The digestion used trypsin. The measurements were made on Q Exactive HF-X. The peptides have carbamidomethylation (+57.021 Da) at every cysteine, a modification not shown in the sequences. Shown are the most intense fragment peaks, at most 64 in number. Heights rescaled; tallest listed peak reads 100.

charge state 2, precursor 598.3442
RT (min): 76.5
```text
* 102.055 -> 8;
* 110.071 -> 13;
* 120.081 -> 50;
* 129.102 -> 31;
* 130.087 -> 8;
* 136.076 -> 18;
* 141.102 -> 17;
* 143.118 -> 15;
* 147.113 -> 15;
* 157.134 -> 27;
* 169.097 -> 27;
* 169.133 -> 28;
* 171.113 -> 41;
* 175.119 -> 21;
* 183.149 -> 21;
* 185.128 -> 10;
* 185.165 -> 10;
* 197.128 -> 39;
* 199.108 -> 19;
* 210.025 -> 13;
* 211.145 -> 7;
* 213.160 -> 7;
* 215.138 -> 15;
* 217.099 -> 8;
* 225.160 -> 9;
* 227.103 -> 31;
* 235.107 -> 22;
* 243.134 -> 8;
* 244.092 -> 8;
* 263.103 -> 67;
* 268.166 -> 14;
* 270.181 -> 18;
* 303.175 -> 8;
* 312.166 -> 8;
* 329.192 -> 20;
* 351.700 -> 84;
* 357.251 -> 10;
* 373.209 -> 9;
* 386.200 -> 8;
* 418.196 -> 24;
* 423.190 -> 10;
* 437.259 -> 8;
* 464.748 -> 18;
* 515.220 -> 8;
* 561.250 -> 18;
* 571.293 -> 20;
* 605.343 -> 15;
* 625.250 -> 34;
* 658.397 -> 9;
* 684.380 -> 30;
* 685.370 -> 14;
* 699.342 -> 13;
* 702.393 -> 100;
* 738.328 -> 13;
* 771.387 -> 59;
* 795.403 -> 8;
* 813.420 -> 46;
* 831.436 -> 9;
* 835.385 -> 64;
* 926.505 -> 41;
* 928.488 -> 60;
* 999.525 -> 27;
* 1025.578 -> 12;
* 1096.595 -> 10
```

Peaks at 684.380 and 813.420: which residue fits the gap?
The interval measures 129.040 and matches glutamate (E), residue mass 129.043.

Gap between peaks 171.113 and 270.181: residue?
The peaks are 99.068 apart, matching valine (V) with residue mass 99.068.

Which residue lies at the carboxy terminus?
R (arginine).

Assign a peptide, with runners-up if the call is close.
VAVLELNQPGR [0.99]

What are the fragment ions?
102.055 → imm(E)
143.118 → a2
171.113 → b2
175.119 → y1
270.181 → b3
312.166 → y3-NH3
329.192 → y3
571.293 → y5
684.380 → y6
795.403 → y7-H2O
813.420 → y7
926.505 → y8
1025.578 → y9
Probable second peptide in the scan: FDVPISDM(ox)EK, charge 2, m/z 598.78; its peaks: y1 147.113, b2 263.103, y3 423.190, y5 625.250, y6 738.328, y7 835.385